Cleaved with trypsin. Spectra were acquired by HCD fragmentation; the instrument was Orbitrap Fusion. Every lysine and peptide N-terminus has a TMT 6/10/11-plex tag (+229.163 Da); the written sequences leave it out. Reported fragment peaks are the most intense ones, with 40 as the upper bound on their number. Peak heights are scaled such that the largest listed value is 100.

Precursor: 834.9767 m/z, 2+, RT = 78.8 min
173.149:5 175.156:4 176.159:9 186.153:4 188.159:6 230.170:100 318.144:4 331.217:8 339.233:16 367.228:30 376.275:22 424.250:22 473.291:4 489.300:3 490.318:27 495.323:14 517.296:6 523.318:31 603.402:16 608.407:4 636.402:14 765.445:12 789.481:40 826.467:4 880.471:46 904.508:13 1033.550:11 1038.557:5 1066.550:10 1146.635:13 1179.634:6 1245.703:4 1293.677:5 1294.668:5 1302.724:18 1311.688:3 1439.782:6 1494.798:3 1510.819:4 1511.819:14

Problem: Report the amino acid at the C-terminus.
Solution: K, that is, lysine.

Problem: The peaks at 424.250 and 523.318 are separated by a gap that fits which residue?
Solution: The interval measures 99.068 and matches valine (V), residue mass 99.068.

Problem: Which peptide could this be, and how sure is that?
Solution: HGVLEDWLNK [99%]

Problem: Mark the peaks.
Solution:
230.170 → cleaved tag
339.233 → a1
367.228 → b1
376.275 → y1
424.250 → b2
473.291 → y2-NH3
490.318 → y2
495.323 → a3
523.318 → b3
603.402 → y3
608.407 → a4
636.402 → b4
765.445 → b5
789.481 → y4
826.467 → p-NH3 2+
880.471 → b6
904.508 → y5
1033.550 → y6
1038.557 → a7
1066.550 → b7
1146.635 → y7
1179.634 → b8
1245.703 → y8
1293.677 → b9
1302.724 → y9

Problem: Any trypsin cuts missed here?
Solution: None were missed.

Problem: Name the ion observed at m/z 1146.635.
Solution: The annotation at m/z 1146.635 is y7, which stands for the last 7 residues (LEDWLNK), charge 1+.